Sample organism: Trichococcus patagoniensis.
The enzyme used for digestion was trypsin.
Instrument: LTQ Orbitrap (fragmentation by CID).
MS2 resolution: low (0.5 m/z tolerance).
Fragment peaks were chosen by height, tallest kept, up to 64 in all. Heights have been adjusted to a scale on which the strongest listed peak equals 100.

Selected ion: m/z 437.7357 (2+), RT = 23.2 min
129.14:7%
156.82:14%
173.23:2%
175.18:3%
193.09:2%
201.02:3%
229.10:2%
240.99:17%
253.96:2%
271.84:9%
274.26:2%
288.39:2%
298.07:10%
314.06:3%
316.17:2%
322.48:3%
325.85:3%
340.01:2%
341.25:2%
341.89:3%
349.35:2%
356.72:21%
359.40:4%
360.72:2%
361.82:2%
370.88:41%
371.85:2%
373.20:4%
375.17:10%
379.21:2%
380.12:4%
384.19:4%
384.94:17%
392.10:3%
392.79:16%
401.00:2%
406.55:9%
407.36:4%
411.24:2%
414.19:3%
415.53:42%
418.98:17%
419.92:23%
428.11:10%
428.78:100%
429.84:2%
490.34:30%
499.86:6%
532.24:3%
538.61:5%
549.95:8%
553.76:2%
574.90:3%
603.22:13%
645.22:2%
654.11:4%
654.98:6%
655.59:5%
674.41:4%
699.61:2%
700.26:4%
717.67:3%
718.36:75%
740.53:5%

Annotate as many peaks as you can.
375.17 (y3 +SIR) | 490.34 (y4 +D) | 603.22 (y5 +I) | 718.36 (y6 +D) | 156.82 (b2 +GV) | 271.84 (b3 +D) | 384.94 (b4 +I) | 253.96 (b3-18) | 428.78 (precursor-18(2+))

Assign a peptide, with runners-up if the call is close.
GVDIDSIR
Confidence in the match: 0.99

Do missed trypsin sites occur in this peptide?
No missed sites.

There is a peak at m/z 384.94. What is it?
The identity of the m/z 384.94 peak is b4: the first 4 residues (GVDI), charge 1+.